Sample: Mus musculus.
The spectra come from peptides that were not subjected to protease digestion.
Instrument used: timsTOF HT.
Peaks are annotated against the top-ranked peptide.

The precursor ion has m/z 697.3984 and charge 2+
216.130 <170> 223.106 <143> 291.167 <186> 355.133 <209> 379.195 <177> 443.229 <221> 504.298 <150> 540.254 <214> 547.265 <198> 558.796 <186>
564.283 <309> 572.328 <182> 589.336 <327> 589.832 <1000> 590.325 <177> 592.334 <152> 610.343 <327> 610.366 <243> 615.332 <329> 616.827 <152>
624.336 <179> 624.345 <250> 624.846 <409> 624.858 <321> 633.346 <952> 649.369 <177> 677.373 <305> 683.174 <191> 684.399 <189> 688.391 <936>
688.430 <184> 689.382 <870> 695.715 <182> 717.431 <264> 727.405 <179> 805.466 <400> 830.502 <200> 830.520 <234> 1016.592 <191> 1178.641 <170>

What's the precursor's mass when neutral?
1392.782 Da, where the mass equals 2 times (m/z − 1.00728).

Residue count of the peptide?
The peptide is 13 residues long.

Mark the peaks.
589.336 -> y6; 717.431 -> y7; 830.502 -> y8; 1178.641 -> y11; 589.832 -> y11++; 633.346 -> y12++; 216.130 -> b2; 379.195 -> b3; 564.283 -> b5; 677.373 -> b6; 805.466 -> b7; 624.336 -> b12++; 558.796 -> b11-H2O++; 615.332 -> b12-H2O++; 649.369 -> a6; 688.391 -> precursor-H2O++

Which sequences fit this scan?
KSYGQLKSGGQLK
Probability correct: 99%
Other contenders: none

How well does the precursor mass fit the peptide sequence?
With a calculated m/z of 697.3935, the error comes to +7.0 ppm.